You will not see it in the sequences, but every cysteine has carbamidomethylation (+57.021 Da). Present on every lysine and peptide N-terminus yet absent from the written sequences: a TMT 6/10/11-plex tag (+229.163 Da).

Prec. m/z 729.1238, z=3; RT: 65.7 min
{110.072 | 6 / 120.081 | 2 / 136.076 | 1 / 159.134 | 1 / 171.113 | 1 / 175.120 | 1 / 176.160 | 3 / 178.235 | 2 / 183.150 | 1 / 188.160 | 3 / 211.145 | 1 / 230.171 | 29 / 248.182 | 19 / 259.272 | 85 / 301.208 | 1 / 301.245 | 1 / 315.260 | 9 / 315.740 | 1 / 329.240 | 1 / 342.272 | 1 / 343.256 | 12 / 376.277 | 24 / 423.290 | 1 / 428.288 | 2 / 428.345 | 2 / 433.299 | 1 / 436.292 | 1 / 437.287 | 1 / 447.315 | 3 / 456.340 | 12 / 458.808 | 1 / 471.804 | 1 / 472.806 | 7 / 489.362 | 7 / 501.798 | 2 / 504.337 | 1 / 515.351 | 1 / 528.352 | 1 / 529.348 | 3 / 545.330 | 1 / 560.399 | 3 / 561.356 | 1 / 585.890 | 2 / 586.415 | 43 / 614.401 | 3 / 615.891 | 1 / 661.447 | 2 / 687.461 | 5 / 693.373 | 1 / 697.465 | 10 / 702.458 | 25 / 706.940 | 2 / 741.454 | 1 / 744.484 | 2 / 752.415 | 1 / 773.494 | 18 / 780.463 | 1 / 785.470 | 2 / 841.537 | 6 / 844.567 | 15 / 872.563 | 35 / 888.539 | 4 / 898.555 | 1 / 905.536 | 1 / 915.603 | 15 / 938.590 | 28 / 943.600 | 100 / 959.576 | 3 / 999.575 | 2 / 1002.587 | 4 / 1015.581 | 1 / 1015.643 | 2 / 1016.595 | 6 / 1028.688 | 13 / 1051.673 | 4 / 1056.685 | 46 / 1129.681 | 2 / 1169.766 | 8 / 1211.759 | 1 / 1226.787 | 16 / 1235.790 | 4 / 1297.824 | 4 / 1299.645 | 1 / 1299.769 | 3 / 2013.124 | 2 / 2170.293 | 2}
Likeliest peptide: KDAVAIIGANSTPLK - high
Modifications: only the fixed ones | Molecular formula: C90[13C]12H176N21[15N]3O27 | Intensity explained: 60% | Backbone bonds with an ion: 12 of 14 | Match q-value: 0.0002 | Protein match: NADH dehydrogenase-like protein YjlD (yjlD, P80861) | Residues: 351-365 | Species: Bacillus subtilis | Order taken from the database: K1-D2, N10-S11
Labelled peaks:
| m/z | ion |
|---|---|
| 171.113 | int AV |
| 183.150 | int PL-CO |
| 211.145 | int PL |
| 230.171 | cleaved tag |
| 376.277 | y1 |
| 489.362 | y2 |
| 586.415 | y3 |
| 687.461 | y4 |
| 702.458 | b2 |
| 706.940 | y12^2 |
| 773.494 | b3 |
| 844.567 | a4 |
| 872.563 | b4 |
| 888.539 | y6 |
| 915.603 | a5 |
| 943.600 | b5 |
| 959.576 | y7 |
| 999.575 | y8-NH3 |
| 1016.595 | y8 |
| 1028.688 | a6 |
| 1056.685 | b6 |
| 1129.681 | y9 |
| 1169.766 | b7 |
| 1226.787 | b8 |
| 1297.824 | b9 |

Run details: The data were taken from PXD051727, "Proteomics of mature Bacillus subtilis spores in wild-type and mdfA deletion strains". The analysed material came from Bacillus subtilis PY79. The study asks how metabolic differentiation during sporulation, which depends on the mdfA (yjbA) gene, affects the proteome of mature Bacillus subtilis spores. Wild-type and mdfA deletion spores were labelled with two TMT10plex tags (129C and 130N), combined, and split into eight high-pH reversed-phase fractions. Proteolysis: trypsin. Measured on Orbitrap Fusion.